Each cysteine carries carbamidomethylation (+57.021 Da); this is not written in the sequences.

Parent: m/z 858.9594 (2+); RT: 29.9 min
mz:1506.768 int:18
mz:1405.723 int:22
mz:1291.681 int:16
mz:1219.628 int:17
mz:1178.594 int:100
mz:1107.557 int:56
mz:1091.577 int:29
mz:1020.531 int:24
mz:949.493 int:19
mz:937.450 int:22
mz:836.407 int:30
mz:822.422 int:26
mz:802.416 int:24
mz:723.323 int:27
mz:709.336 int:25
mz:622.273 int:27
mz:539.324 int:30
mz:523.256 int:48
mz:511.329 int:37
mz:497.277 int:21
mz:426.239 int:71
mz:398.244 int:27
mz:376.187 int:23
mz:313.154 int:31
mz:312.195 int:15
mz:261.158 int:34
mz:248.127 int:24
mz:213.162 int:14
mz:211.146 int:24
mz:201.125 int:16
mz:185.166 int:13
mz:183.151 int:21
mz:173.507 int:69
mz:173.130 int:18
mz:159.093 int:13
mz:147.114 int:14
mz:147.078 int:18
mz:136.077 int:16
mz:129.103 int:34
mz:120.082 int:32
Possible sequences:
  LPTNIAGLDLWFDNK (almost certain, 99%)
PTMs: none | Bond coverage: 13 of 14 | From protein: Thiol-specific monooxygenase (FMO1, P38866) | Residues: 158-172 | Species: Saccharomyces cerevisiae | Residues whose order the peaks leave open: G7-L8
Assigned peaks:
147.114 → y1
261.158 → y2
376.187 → y3
523.256 → y4
709.336 → y5
822.422 → y6
937.450 → y7
1107.557 → y9
1178.594 → y10
1291.681 → y11
1405.723 → y12
1506.768 → y13
802.416 → y14++
211.146 → b2
312.195 → b3
426.239 → b4
539.324 → b5
129.103 → y1-H2O
183.151 → a2
398.244 → a4
511.329 → a5
313.154 → int. PTN
497.277 → int. PTNIA
120.082 → imm. F
159.093 → imm. W

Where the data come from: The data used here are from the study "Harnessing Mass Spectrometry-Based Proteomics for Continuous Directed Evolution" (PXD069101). The sample material stems from Saccharomyces cerevisiae. Conditions of this sample: method: nano C18 LC, Orbitrap Fusion DDA, label-free. The digesting enzyme was trypsin. Fragmentation type: HCD.